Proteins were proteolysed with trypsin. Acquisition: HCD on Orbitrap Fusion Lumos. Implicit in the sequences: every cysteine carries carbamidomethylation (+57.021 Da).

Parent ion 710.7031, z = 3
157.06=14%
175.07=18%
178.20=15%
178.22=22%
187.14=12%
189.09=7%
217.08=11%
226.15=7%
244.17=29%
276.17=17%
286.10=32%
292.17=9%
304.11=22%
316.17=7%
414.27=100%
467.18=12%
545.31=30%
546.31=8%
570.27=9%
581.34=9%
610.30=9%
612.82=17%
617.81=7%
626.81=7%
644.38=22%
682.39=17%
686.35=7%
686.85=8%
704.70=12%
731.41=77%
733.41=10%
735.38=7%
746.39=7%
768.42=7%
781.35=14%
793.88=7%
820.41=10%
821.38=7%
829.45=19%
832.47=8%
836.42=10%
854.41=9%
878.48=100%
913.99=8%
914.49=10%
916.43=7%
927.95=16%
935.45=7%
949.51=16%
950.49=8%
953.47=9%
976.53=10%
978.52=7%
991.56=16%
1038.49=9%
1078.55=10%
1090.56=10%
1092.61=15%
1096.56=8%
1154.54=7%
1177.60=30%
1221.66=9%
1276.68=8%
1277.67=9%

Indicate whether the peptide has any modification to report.
No.

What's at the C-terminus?
Residue: lysine (K).

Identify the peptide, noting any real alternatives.
SSEYKWKETLFSVMPGLK - very strong

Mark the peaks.
b2-H2O+	157.06
b2+	175.07
int(SE-CO)	189.09
int(SE)	217.08
b3-H2O+	286.10
int(YK)	292.17
b3+	304.11
y4+	414.27
b4+	467.18
y5+	545.31
b9++	570.27
b10-H2O++	617.81
b10++	626.81
y6+	644.38
p-H2O+++	704.70
y7+	731.41
y13++	768.42
b6+	781.35
y14++	832.47
y8+	878.48
y15++	913.99
y15++ 13C	914.49
y16++	978.52
y9+	991.56
b8+	1038.49
y10+	1092.61
y11+	1221.66
Further peaks fit a co-eluting peptide: FKSEFSQVSNFFTHSLPK [z=3] - y2+ 244.17, b2+ 276.17, y5+ 581.34, y6+ 682.39, y7+ 829.45, b7+ 854.41, b8+ 953.47, y8+ 976.53, y9+ 1090.56, b10+ 1154.54, y10+ 1177.60